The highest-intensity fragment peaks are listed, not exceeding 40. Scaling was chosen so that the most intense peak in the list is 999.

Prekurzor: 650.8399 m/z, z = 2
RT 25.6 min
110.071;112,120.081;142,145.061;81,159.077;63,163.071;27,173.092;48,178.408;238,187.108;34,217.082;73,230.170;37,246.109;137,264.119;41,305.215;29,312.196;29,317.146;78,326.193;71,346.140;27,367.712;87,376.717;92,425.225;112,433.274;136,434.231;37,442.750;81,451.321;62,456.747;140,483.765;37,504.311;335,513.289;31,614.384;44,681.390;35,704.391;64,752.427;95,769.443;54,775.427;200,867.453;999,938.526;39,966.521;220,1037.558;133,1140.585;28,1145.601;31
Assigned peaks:
  163.071 y2
  264.119 y3
  433.274 b1
  504.311 b2
  752.427 b4
  867.453 b5
  966.521 b6
  1037.558 b7
  145.061 y2-H2O
  246.109 y3-H2O
  317.146 y4-H2O
  938.526 a6
  159.077 int(TG)
  173.092 int(AT)
  217.082 int(TD)
  120.081 Imm-F
  305.215 cleaved tag
Rank 1: [TMTpro]-QAFTDVATGS (confidence 99%)
Molecular formula: C50[13C]7H90N12[15N]2O20
Error: +1.6 ppm
Source protein: Transketolase (TKT, P29401)
Organism: Homo sapiens
Peptide ends: one end was not made by the enzyme

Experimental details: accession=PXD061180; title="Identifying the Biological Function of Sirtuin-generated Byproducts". The sample originates from Homo sapiens. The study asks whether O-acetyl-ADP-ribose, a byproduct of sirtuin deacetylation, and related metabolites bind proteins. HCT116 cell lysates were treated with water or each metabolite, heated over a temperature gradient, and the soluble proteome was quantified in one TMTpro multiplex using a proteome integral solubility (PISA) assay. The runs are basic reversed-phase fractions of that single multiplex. The sample: strain: HCT116; material: cell lysate; extract: soluble fraction after 48-58 °C heat gradient; multiplexed treatments: water control, O-acetyl-ADP-ribose, ADP-ribose, nicotinamide, NAD, AMP (1 mM each). The sample was digested using trypsin. Instrument and fragmentation method: Orbitrap Fusion Lumos, HCD.